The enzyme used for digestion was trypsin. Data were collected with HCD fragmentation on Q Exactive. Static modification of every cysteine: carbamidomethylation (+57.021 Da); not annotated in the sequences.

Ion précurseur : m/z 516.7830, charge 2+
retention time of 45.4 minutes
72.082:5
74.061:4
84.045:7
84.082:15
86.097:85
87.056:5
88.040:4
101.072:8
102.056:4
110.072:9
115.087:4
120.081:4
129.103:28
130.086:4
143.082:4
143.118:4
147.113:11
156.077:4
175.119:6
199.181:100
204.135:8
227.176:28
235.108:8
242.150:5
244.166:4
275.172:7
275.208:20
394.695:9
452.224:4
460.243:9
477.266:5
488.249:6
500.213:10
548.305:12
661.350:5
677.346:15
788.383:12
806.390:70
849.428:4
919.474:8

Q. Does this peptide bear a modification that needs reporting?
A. No, none.

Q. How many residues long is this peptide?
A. Length: 9 residues.

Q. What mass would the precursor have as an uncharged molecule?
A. Using (m/z − 1.00728) × 2, the mass is 1031.551 Da.

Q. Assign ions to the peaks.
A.
mz,ion
84.045,immonium E-H2O
84.082,immonium K-NH3
86.097,immonium L/I
88.040,immonium D
102.056,immonium E
129.103,y1-H2O+
130.086,y1-NH3+
147.113,y1+
199.181,a2+
227.176,b2+
275.208,y2+
394.695,y7-H2O++
460.243,y8++
477.266,y4+
548.305,y5+
677.346,y6+
788.383,y7-H2O+
806.390,y7+
919.474,y8+

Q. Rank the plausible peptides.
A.
* LIEEASDKK [0.99]

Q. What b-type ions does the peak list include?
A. b2.